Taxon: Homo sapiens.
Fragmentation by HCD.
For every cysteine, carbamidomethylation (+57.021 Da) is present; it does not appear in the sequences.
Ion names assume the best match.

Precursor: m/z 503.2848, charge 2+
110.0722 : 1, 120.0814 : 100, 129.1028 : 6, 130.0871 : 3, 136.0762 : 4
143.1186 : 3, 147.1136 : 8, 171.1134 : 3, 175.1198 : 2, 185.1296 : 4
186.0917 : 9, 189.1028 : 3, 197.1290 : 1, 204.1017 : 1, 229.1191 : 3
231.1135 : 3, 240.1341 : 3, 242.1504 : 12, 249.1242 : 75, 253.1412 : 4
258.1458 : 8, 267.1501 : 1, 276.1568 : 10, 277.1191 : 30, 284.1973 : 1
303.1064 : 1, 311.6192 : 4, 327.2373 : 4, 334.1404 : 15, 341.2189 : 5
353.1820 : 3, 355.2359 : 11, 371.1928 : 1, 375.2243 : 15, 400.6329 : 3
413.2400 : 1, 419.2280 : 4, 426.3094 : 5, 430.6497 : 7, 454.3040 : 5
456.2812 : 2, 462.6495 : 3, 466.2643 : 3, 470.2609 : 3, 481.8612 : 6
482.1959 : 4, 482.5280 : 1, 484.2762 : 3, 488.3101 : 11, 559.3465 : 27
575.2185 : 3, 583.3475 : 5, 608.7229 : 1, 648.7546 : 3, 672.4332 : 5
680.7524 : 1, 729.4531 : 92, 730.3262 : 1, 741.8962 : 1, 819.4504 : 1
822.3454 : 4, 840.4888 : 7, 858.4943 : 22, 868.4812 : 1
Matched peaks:
147.11 y1 +K
276.16 y2 +E
375.22 y3 +V
488.31 y4 +L
559.35 y5 +A
672.43 y6 +I
729.45 y7 +G
858.49 y8 +E
277.12 b2 +FE
334.14 b3 +G
129.10 y1-H2O
130.09 y1-NH3
258.15 y2-H2O
840.49 y8-H2O
249.12 a2
143.12 int. GI-CO
171.11 int. GI
185.13 int. IA
229.12 int. VE
242.15 int. GIA
284.20 int. ALV
355.24 int. GIAL
371.19 int. EGIA
413.24 int. ALVE
120.08 immonium F
Leading candidate: FEGIALVEK (confidence 0.99)
Molecular formula: C47H76N10O14
Precursor neutral mass: 1004.555 Da
Stretches of unproven order: none